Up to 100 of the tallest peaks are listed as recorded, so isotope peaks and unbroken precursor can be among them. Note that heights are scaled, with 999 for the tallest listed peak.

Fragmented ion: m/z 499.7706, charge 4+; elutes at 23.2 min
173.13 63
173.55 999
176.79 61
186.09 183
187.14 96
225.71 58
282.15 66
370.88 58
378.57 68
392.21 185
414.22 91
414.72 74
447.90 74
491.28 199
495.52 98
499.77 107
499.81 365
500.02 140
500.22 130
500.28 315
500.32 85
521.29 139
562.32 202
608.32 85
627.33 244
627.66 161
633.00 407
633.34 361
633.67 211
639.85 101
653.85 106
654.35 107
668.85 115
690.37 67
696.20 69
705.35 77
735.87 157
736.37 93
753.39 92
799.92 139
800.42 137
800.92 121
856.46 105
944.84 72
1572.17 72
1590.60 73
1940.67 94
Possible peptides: {"VGQIKEYHTLHQAVSSAK": "99%"}
Modifications: none; Chemical formula: C88H142N26O27; Theoretical neutral mass: 1995.0538 Da; Bonds covered: 11 of 17; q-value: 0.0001; Protein: E3 ubiquitin-protein ligase RNF213 (Rnf213, E9Q555); Location: 1303-1320; Species: Mus musculus; Order not shown by the fragments: G2-Q3, Y7-H8, T9-L10, S15-K18
Peak assignments: 633.00 = y17^3 | 633.34 = y17^3 13C | 633.67 = y17^3 13C2 | 562.32 = y6 | 491.28 = y5 | 392.21 = y4 | 186.09 = int GQ | 735.87 = y13^2 | 500.02 = precursor^4 13C | 799.92 = y14^2 | 521.29 = y10^2 | 800.42 = y14^2 13C | 800.92 = y14^2 13C2 | 654.35 = b11^2 13C | 499.77 = precursor^4 | 653.85 = b11^2 | 856.46 = y15^2 | 495.52 = precursor-NH3^4 | 736.37 = y13^2 13C | 753.39 = b13^2 | 414.22 = y8^2 | 447.90 = y12^3 | 414.72 = y8^2 13C | 690.37 = y7

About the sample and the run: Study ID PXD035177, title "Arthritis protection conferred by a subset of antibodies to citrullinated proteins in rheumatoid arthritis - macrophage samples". Species sampled: Mus musculus. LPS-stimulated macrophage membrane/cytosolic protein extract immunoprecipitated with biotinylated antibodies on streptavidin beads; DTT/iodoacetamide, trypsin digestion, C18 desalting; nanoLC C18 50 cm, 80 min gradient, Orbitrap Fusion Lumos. The sample: material: macrophage protein extract; treatment: LPS stimulation overnight; dose: 500 ng/ml LPS; extract: immunoprecipitation with biotinylated monoclonal antibody. Protease: trypsin. The instrument in this experiment was Orbitrap Fusion Lumos; ions were fragmented by HCD.